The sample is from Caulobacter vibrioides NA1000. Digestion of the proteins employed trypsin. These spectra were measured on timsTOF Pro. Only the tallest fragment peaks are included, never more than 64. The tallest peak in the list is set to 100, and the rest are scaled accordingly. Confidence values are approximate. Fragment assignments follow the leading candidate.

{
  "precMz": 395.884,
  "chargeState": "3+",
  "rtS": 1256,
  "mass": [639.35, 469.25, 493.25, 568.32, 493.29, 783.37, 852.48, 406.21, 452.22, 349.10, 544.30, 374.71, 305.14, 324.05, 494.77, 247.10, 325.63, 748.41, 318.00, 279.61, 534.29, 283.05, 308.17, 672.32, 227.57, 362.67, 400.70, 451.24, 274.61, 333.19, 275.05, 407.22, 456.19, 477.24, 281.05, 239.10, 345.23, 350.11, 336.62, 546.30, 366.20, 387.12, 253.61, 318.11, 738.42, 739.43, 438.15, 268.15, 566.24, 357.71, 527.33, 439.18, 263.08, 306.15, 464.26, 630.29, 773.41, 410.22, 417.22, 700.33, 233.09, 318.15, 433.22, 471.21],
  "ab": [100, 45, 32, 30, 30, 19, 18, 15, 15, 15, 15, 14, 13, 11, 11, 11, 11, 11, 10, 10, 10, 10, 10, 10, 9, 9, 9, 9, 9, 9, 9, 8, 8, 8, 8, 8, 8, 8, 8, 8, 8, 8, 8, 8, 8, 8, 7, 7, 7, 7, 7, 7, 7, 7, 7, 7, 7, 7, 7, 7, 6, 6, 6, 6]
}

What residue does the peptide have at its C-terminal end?
The residue is lysine (K).

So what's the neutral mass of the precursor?
1184.630 Da, which is the difference m/z − 1.00728 multiplied by 3.

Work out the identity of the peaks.
308.17 = int. AVH, 452.22 = y4-NH3, 469.25 = y4, 568.32 = y5, 639.35 = y6, 738.42 = y7, 852.48 = y8

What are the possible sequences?
LGYNVAVHGQK
Estimated probability: 0.99
Other possibilities: none in contention

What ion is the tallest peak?
The annotation at m/z 639.35 is y6, which stands for the last 6 residues (AVHGQK), charge 1+.

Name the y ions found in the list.
y4, y5, y6, y7 and y8.

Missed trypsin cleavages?
Missed sites: 0.

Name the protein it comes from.
Exodeoxyribonuclease III (CCNA_02090, A0A0H3C856), residues 50 to 60.